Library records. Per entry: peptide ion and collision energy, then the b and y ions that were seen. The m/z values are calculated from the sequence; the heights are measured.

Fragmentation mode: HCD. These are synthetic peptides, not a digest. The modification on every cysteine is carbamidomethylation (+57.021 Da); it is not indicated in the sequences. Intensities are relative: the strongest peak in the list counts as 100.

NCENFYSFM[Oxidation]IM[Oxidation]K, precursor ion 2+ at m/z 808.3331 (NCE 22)
m/z=147.113, I=14 = y_1; m/z=275.081, I=85 = b_2;
m/z=294.148, I=26 = y_2; m/z=404.123, I=39 = b_3;
m/z=407.232, I=20 = y_3; m/z=518.166, I=31 = b_4;
m/z=554.268, I=29 = y_4; m/z=665.235, I=49 = b_5;
m/z=671.296, I=1 = y_10^2; m/z=701.336, I=27 = y_5;
m/z=751.312, I=26 = y_11^2; m/z=788.368, I=92 = y_6;
m/z=828.298, I=17 = b_6; m/z=915.330, I=5 = b_7;
m/z=951.431, I=100 = y_7; m/z=1062.399, I=5 = b_8;
m/z=1098.500, I=42 = y_8; m/z=1209.434, I=6 = b_9;
m/z=1212.543, I=47 = y_9; m/z=1322.518, I=5 = b_10;
m/z=1341.585, I=47 = y_10; m/z=1469.553, I=5 = b_11

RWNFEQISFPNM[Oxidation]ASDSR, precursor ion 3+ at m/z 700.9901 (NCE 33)
m/z=175.119, I=17 = y_1; m/z=229.119, I=10 = b_3^2;
m/z=262.151, I=44 = y_2; m/z=367.174, I=16 = b_5^2;
m/z=431.204, I=10 = b_6^2; m/z=447.193, I=83 = y_8^2;
m/z=457.231, I=16 = b_3; m/z=464.210, I=10 = y_4;
m/z=520.727, I=15 = y_9^2; m/z=531.262, I=10 = b_8^2;
m/z=535.247, I=23 = y_5; m/z=604.299, I=28 = b_4;
m/z=682.282, I=14 = y_6; m/z=733.342, I=66 = b_5;
m/z=796.325, I=20 = y_7; m/z=861.400, I=86 = b_6;
m/z=893.378, I=100 = y_8; m/z=974.484, I=15 = b_7;
m/z=1040.447, I=13 = y_9; m/z=1061.516, I=34 = b_8;
m/z=1127.479, I=20 = y_10; m/z=1208.585, I=27 = b_9

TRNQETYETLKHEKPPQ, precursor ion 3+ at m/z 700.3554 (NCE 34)
m/z=147.076, I=48 = y_1; m/z=244.129, I=59 = y_2;
m/z=258.156, I=2 = b_2; m/z=341.182, I=100 = y_3;
m/z=365.678, I=3 = b_6^2; m/z=368.193, I=17 = y_6^2;
m/z=372.199, I=3 = b_3; m/z=432.240, I=6 = y_7^2;
m/z=447.209, I=2 = b_7^2; m/z=469.277, I=9 = y_4;
m/z=500.258, I=4 = b_4; m/z=539.306, I=6 = y_9^2;
m/z=598.320, I=8 = y_5; m/z=629.300, I=10 = b_5;
m/z=730.348, I=15 = b_6; m/z=735.378, I=25 = y_6;
m/z=879.942, I=16 = b_14^2; m/z=893.411, I=8 = b_7;
m/z=928.469, I=7 = b_15^2; m/z=1022.454, I=15 = b_8;
m/z=1123.501, I=11 = b_9; m/z=1236.585, I=11 = b_10;
m/z=1364.680, I=16 = b_11

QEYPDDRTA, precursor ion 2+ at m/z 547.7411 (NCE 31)
m/z=258.108, I=16 = b_2; m/z=337.659, I=56 = y_6^2;
m/z=347.204, I=12 = y_3; m/z=419.190, I=5 = y_7^2;
m/z=421.172, I=6 = b_3; m/z=462.231, I=36 = y_4;
m/z=577.258, I=21 = y_5; m/z=674.310, I=100 = y_6;
m/z=837.374, I=49 = y_7

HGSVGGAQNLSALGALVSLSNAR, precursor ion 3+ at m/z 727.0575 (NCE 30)
m/z=175.119, I=13 = y_1; m/z=246.156, I=6 = y_2;
m/z=360.199, I=13 = y_3; m/z=373.711, I=2 = y_7^2;
m/z=447.231, I=32 = y_4; m/z=461.230, I=10 = b_10^2;
m/z=504.746, I=21 = b_11^2; m/z=540.265, I=15 = b_12^2;
m/z=560.315, I=25 = y_5; m/z=596.807, I=7 = b_13^2;
m/z=625.318, I=26 = b_14^2; m/z=647.347, I=100 = y_6;
m/z=660.836, I=26 = b_15^2; m/z=717.378, I=7 = b_16^2;
m/z=746.416, I=77 = y_7; m/z=859.500, I=34 = y_8;
m/z=921.454, I=12 = b_10; m/z=930.537, I=16 = y_9;
m/z=967.508, I=3 = b_21^2; m/z=987.558, I=65 = y_10;
m/z=1008.486, I=4 = b_11; m/z=1079.523, I=21 = b_12;
m/z=1100.642, I=17 = y_11; m/z=1171.679, I=6 = y_12;
m/z=1192.607, I=7 = b_13; m/z=1249.628, I=3 = b_14;
m/z=1320.666, I=11 = b_15; m/z=1433.750, I=3 = b_16

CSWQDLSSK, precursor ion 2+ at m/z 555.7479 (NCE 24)
m/z=147.113, I=6 = y_1; m/z=234.145, I=15 = y_2;
m/z=248.070, I=54 = b_2; m/z=321.177, I=29 = y_3;
m/z=432.217, I=12 = y_7^2; m/z=434.149, I=14 = b_3;
m/z=434.261, I=21 = y_4; m/z=475.733, I=2 = y_8^2;
m/z=549.288, I=36 = y_5; m/z=562.208, I=7 = b_4;
m/z=677.235, I=9 = b_5; m/z=677.346, I=55 = y_6;
m/z=790.319, I=6 = b_6; m/z=863.426, I=100 = y_7;
m/z=950.458, I=24 = y_8

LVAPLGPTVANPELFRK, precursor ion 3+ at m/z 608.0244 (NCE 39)
m/z=147.113, I=16 = y_1; m/z=213.160, I=91 = b_2;
m/z=282.187, I=7 = y_4^2; m/z=284.197, I=10 = b_3;
m/z=303.214, I=5 = y_2; m/z=381.250, I=3 = b_4;
m/z=395.235, I=23 = y_6^2; m/z=450.282, I=15 = y_3;
m/z=452.256, I=4 = y_7^2; m/z=487.775, I=2 = y_8^2;
m/z=563.366, I=33 = y_4; m/z=587.833, I=2 = y_10^2;
m/z=636.359, I=23 = y_11^2; m/z=664.870, I=15 = y_12^2;
m/z=692.409, I=17 = y_5; m/z=721.412, I=3 = y_13^2;
m/z=769.938, I=8 = y_14^2; m/z=789.462, I=100 = y_6;
m/z=805.457, I=4 = y_15^2; m/z=903.505, I=38 = y_7;
m/z=974.542, I=67 = y_8; m/z=1073.610, I=21 = y_9;
m/z=1174.658, I=13 = y_10; m/z=1271.711, I=17 = y_11;
m/z=1328.732, I=34 = y_12; m/z=1441.816, I=9 = y_13

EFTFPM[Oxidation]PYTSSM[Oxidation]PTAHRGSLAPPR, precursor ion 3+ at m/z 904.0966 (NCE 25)
m/z=175.119, I=3 = y_1; m/z=277.118, I=10 = b_2;
m/z=378.166, I=22 = b_3; m/z=525.234, I=5 = b_4;
m/z=630.352, I=4 = y_12^2; m/z=747.386, I=4 = y_14^2;
m/z=769.323, I=4 = b_6; m/z=790.902, I=8 = y_15^2;
m/z=841.426, I=17 = y_16^2; m/z=922.957, I=3 = y_17^2;
m/z=971.484, I=81 = y_18^2; m/z=1045.001, I=10 = y_19^2;
m/z=1093.528, I=100 = y_20^2; m/z=1167.062, I=4 = y_21^2;
m/z=1171.533, I=2 = b_21^2; m/z=1217.586, I=6 = y_22^2

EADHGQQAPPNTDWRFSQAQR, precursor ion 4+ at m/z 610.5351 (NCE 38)
m/z=175.119, I=31 = y_1; m/z=383.659, I=6 = b_7^2;
m/z=453.173, I=6 = b_4; m/z=502.273, I=6 = y_4;
m/z=502.580, I=11 = y_12^3; m/z=510.194, I=7 = b_5;
m/z=534.931, I=16 = y_13^3; m/z=539.781, I=85 = y_8^2;
m/z=638.253, I=21 = b_6; m/z=647.818, I=9 = y_10^2;
m/z=704.839, I=20 = y_11^2; m/z=736.374, I=16 = y_6;
m/z=753.366, I=100 = y_12^2; m/z=766.311, I=18 = b_7;
m/z=801.892, I=89 = y_13^2; m/z=837.349, I=19 = b_8

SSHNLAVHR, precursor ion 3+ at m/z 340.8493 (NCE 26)
m/z=156.593, I=18 = y_2^2; m/z=175.071, I=6 = b_2;
m/z=175.119, I=68 = y_1; m/z=206.127, I=13 = y_3^2;
m/z=241.645, I=4 = y_4^2; m/z=298.187, I=3 = y_5^2;
m/z=305.651, I=3 = b_6^2; m/z=312.130, I=7 = b_3;
m/z=312.178, I=98 = y_2; m/z=355.209, I=5 = y_6^2;
m/z=411.246, I=100 = y_3; m/z=423.738, I=34 = y_7^2;
m/z=426.173, I=36 = b_4; m/z=467.254, I=16 = y_8^2;
m/z=482.283, I=39 = y_4; m/z=539.257, I=34 = b_5;
m/z=595.367, I=10 = y_5; m/z=610.294, I=25 = b_6;
m/z=709.410, I=19 = y_6

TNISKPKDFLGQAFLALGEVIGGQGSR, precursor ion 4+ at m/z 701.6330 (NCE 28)
m/z=175.119, I=3 = y_1; m/z=216.098, I=15 = b_2;
m/z=262.151, I=1 = y_2; m/z=281.141, I=1 = y_6^2;
m/z=319.172, I=5 = y_3; m/z=329.182, I=8 = b_3;
m/z=337.683, I=12 = y_7^2; m/z=387.217, I=2 = y_8^2;
m/z=416.214, I=6 = b_4; m/z=447.231, I=3 = y_4;
m/z=451.738, I=1 = y_9^2; m/z=467.589, I=1 = b_13^3;
m/z=504.252, I=24 = y_5; m/z=516.612, I=2 = b_14^3;
m/z=554.307, I=3 = b_15^3; m/z=561.274, I=100 = y_6;
m/z=577.986, I=3 = b_16^3; m/z=601.332, I=1 = b_11^2;
m/z=615.680, I=1 = b_17^3; m/z=634.688, I=2 = b_18^3;
m/z=665.362, I=1 = b_12^2; m/z=674.358, I=53 = y_7;
m/z=677.702, I=1 = b_19^3; m/z=700.880, I=13 = b_13^2;
m/z=702.386, I=3 = y_14^2; m/z=773.426, I=11 = y_8;
m/z=774.414, I=13 = b_14^2; m/z=786.434, I=1 = b_23^3;
m/z=830.956, I=14 = b_15^2; m/z=866.475, I=35 = b_16^2;
m/z=884.484, I=1 = b_8; m/z=901.492, I=1 = y_26^3;
m/z=902.469, I=4 = y_9; m/z=923.017, I=12 = b_17^2;
m/z=951.528, I=14 = b_18^2; m/z=959.490, I=12 = y_10;
m/z=1016.049, I=31 = b_19^2; m/z=1065.583, I=8 = b_20^2;
m/z=1072.575, I=3 = y_11; m/z=1144.636, I=2 = b_10;
m/z=1329.716, I=1 = b_12; m/z=1400.753, I=1 = b_13;
m/z=1403.764, I=2 = y_14

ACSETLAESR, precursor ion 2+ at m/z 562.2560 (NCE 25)
m/z=175.119, I=3 = y_1; m/z=232.075, I=75 = b_2;
m/z=262.151, I=14 = y_2; m/z=319.107, I=9 = b_3;
m/z=338.685, I=1 = y_6^2; m/z=391.194, I=12 = y_3;
m/z=403.206, I=1 = y_7^2; m/z=446.722, I=1 = y_8^2;
m/z=448.150, I=6 = b_4; m/z=462.231, I=33 = y_4;
m/z=526.737, I=24 = y_9^2; m/z=549.197, I=4 = b_5;
m/z=575.315, I=20 = y_5; m/z=662.281, I=3 = b_6;
m/z=676.362, I=30 = y_6; m/z=733.319, I=1 = b_7;
m/z=805.405, I=18 = y_7; m/z=862.361, I=1 = b_8;
m/z=892.437, I=100 = y_8; m/z=949.393, I=1 = b_9;
m/z=1052.468, I=1 = y_9